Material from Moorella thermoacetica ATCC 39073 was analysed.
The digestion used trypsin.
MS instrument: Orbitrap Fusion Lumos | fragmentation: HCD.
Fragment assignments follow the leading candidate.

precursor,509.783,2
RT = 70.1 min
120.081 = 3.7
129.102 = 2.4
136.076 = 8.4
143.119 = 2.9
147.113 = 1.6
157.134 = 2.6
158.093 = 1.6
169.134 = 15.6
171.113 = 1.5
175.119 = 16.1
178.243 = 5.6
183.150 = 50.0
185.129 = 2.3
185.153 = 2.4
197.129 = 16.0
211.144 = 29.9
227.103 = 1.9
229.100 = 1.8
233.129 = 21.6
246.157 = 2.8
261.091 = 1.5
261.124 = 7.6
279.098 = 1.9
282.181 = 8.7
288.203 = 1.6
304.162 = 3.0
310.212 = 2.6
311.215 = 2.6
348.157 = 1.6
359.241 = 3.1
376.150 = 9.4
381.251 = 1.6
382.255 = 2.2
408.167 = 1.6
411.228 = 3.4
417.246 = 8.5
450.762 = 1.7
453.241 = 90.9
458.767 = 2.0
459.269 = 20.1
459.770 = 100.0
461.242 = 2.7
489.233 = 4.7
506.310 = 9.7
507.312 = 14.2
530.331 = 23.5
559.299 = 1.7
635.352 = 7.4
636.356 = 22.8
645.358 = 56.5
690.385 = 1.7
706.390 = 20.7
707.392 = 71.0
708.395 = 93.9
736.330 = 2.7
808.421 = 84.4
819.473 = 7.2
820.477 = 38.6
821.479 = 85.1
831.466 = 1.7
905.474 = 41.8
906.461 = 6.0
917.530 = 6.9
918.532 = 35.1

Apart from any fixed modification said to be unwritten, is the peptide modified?
None to report.

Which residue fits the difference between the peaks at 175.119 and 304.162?
The separation is 129.043, consistent with glutamate (E) at residue mass 129.043.

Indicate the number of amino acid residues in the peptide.
8 residues.

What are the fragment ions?
* 136.076 = imm. Y
* 158.093 = y(1)-NH3+
* 175.119 = y(1)+
* 183.150 = a(2)+
* 211.144 = b(2)+
* 304.162 = y(2)+
* 376.150 = int PYD
* 417.246 = y(3)+
* 453.241 = y(7)++
* 461.242 = a(4)+
* 489.233 = b(4)+
* 530.331 = y(4)+
* 645.358 = y(5)+
* 808.421 = y(6)+
* 905.474 = y(7)+

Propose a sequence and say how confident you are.
LPYDLLER (prob. 0.99)
Likely also present: VPLAEFIAR, charge 2, m/z 508.30; its peaks: b(2)+ 197.129, y(2)+ 246.157, b(3)+ 310.212, y(3)+ 359.241, b(4)+ 381.251, y(4)+ 506.310, y(5)+ 635.352, y(6)+ 706.390, y(7)+ 819.473